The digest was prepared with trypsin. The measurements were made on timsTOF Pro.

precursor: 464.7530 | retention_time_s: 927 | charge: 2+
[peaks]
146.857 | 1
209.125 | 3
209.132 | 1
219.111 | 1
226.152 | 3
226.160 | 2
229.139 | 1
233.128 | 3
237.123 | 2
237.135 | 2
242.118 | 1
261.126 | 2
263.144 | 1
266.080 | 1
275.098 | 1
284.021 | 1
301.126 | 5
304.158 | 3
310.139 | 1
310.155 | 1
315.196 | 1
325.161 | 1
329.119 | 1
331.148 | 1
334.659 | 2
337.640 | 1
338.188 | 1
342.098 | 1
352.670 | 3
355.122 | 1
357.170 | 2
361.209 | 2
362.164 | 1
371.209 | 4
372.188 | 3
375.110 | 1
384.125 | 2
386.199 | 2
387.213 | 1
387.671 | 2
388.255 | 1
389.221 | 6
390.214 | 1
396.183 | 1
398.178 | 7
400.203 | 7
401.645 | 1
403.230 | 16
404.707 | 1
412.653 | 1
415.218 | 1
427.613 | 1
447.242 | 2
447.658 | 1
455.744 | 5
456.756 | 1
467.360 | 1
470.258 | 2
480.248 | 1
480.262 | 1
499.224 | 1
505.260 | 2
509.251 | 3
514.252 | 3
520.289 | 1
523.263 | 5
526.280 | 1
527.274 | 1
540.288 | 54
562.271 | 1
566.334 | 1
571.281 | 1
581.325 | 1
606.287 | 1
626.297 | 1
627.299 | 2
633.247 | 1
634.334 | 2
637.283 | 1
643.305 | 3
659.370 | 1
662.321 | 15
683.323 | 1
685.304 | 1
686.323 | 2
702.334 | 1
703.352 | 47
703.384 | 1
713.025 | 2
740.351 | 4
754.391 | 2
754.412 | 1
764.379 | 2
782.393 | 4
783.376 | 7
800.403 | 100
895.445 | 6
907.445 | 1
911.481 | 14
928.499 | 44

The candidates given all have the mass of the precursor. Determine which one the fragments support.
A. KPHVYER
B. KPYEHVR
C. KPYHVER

The answer is C. Per candidate, the matched b and y ions number 5 for A, 6 for B and 9 for C.

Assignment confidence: 99%
Matched peaks: 209.132 (b2-NH3), 226.152 (b2), 237.135 (HV internal), 304.158 (y2), 371.209 (b3-H2O), 372.188 (b3-NH3), 386.199 (y3-NH3), 389.221 (b3), 403.230 (y3), 455.744 (prec-H2O 2+), 509.251 (b4-NH3), 523.263 (y4-NH3), 526.280 (b4), 540.288 (y4), 626.297 (PYHVE internal), 686.323 (y5-NH3), 703.352 (y5), 754.391 (b6), 782.393 (y6-H2O), 783.376 (y6-NH3), 800.403 (y6), 928.499 (prec)